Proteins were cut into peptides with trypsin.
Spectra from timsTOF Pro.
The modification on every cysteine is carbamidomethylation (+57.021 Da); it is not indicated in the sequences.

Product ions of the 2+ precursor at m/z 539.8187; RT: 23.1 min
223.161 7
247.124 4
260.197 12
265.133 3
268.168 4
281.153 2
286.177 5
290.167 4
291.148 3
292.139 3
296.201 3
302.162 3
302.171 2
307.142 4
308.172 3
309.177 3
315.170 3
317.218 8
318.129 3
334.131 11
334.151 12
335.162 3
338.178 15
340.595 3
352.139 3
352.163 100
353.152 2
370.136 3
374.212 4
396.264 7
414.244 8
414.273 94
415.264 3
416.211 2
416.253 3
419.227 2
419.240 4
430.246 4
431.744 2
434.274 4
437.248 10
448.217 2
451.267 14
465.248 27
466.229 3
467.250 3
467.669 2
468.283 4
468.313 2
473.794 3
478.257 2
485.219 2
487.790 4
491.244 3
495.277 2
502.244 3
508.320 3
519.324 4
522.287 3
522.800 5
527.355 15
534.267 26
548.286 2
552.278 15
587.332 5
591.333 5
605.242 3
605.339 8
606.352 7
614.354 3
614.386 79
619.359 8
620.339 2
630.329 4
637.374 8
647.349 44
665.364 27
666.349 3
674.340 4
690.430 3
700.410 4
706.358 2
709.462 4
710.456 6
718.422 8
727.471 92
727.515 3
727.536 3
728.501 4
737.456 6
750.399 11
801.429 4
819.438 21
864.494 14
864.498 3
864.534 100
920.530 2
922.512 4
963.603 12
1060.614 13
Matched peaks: 260.197 = y2+; 317.218 = y3+; 414.273 = y4+; 527.355 = y5+; 614.386 = y6+; 727.471 = y7+; 864.534 = y8+; 963.603 = y9+; 352.163 = b3+; 465.248 = b4+; 552.278 = b5+; 665.364 = b6+; 819.438 = b8+; 396.264 = y4-H2O+; 709.462 = y7-H2O+; 710.456 = y7-NH3+; 473.794 = y9-NH3++; 334.151 = b3-H2O+; 534.267 = b5-H2O+; 647.349 = b6-H2O+; 801.429 = b8-H2O+; 268.168 = int. LPG; 451.267 = int. HISL
Putative peptide: DVHISLPGLK (0.99)
Modifications: none
Theoretical neutral mass: 1077.6182 Da
Mass error: +4.3 ppm
Intensity explained: 69%
Backbone bonds with an ion: 8 of 9
Stretches of unproven order: L9-K10